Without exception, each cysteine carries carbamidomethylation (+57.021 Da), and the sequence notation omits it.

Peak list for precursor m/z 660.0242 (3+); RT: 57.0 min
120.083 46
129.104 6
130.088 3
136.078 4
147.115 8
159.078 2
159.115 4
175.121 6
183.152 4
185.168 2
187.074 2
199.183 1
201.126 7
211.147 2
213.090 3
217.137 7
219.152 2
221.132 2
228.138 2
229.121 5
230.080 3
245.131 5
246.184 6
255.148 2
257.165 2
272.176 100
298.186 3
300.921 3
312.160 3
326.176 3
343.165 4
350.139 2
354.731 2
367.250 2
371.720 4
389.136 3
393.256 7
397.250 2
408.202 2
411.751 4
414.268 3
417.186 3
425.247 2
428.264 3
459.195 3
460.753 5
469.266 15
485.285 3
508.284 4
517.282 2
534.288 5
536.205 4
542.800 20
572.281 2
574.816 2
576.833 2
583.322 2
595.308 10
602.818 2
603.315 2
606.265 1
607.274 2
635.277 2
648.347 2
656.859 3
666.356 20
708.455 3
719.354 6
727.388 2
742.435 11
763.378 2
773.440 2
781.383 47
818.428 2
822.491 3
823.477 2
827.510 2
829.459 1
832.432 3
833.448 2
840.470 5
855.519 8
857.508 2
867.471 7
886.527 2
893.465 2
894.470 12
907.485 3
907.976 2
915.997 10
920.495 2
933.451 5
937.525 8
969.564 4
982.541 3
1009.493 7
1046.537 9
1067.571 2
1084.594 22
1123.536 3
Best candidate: FPIRVELNDLDASDFVK (firm)
Elemental formula: C90H140N22O28 | Intensity explained: 55% | Species: Carnobacterium divergens | Precursor neutral mass: 1977.051 Da | Order not fixed by the main ion series: I3-E6, A12-S13
Labelled peaks: {"Imm-F": 120.083, "y1-H2O": 129.104, "y1-NH3": 130.088, "y1": 147.115, "internal AS": 159.078, "internal PI-CO": 183.152, "internal DA": 187.074, "internal VE-CO": 201.126, "internal PI": 211.147, "a2": 217.137, "internal LN": 228.138, "internal VE": 229.121, "internal ND": 230.080, "b2": 245.131, "y2": 246.184, "internal LND": 343.165, "internal SDF": 350.139, "internal PIR": 367.250, "b6 2+": 371.720, "internal DASD": 389.136, "y3": 393.256, "b7 2+": 428.264, "b8 2+": 485.285, "y4": 508.284, "b9-NH3 2+": 534.288, "b9 2+": 542.800, "y6-H2O": 648.347, "b11 2+": 656.859, "y6": 666.356, "internal PIRVEL": 708.455, "b6": 742.435, "y7-H2O": 763.378, "y7": 781.383, "b7": 855.519, "y15 2+": 867.471, "y8": 894.470, "y16-NH3 2+": 907.485, "y16 2+": 915.997, "b8": 969.564, "y9": 1009.493, "b9-NH3": 1067.571, "b9": 1084.594, "y10": 1123.536}

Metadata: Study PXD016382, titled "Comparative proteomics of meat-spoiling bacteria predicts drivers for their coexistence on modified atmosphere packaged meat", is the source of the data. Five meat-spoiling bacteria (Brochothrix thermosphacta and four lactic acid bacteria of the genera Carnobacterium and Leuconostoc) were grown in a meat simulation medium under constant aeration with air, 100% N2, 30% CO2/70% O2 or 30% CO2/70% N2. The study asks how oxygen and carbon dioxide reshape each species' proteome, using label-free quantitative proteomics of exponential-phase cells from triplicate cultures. The sample: material: bacterial cells; medium: meat simulation medium; time: exponential growth phase. Protein cleavage by trypsin. Run on Q Exactive HF-X, fragmented with HCD.